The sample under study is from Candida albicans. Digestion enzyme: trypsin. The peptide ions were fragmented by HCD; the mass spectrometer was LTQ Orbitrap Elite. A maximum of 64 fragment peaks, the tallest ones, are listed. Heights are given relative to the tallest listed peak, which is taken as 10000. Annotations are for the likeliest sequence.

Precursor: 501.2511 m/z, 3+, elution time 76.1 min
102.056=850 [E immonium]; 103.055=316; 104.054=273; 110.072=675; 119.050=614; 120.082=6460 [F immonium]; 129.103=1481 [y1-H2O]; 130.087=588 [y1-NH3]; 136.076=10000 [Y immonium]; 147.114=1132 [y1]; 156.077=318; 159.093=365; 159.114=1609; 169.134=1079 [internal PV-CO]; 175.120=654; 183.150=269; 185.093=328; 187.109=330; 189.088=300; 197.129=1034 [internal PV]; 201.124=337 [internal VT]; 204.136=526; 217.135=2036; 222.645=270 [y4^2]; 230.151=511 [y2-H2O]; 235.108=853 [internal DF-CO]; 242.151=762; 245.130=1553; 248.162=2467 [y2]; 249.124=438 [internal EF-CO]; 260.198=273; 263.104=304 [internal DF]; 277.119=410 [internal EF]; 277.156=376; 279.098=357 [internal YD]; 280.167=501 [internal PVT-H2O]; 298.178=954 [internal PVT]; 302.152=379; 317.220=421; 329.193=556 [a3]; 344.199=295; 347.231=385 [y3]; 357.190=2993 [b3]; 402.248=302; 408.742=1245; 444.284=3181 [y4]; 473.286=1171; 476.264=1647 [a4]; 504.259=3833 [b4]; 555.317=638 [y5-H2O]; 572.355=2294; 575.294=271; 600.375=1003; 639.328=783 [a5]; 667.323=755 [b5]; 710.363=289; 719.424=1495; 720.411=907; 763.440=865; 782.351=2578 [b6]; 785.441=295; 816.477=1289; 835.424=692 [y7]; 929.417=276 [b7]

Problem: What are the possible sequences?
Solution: RAEFYDFEPVTK
Probability: 0.99
Next best: none found

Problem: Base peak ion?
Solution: For m/z 136.076, the assignment is Y immonium: the immonium ion of tyrosine.

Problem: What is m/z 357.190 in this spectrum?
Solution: That peak, m/z 357.190, is b3: the first 3 residues (RAE), charge 1+.